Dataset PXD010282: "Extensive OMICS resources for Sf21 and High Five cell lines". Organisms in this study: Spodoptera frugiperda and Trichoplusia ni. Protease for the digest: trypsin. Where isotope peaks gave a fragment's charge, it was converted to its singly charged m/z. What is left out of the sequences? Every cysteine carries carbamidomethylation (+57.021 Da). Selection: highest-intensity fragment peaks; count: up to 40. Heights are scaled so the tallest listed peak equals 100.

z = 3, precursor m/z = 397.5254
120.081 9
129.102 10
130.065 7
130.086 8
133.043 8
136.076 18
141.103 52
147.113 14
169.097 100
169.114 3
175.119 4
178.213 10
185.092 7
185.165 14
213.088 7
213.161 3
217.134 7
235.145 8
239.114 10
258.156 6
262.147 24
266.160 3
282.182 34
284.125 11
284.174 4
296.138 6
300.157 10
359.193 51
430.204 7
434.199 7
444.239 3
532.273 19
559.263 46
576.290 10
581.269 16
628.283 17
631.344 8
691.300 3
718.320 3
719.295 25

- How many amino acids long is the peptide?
  It has 9 residues.

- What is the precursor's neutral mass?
  Neutral mass: 1189.554 Da; formula: (m/z − 1.00728) × 3.

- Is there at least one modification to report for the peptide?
  No modification to report.

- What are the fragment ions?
  359.193 y3, 559.263 b4, 719.295 b5, 147.113 y1, 129.102 y1-H2O, 133.043 C(cam) immonium, 130.086 y1-NH3, 258.156 b2, 444.239 b3, 691.300 a5

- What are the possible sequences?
  RTWDCIPDK
Est. probability: 0.99

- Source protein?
  dihydrofolate reductase (LOC113504124, A0A7E5WNX6, Trichoplusia ni), residues 56 to 64 (shared; other genes: 1).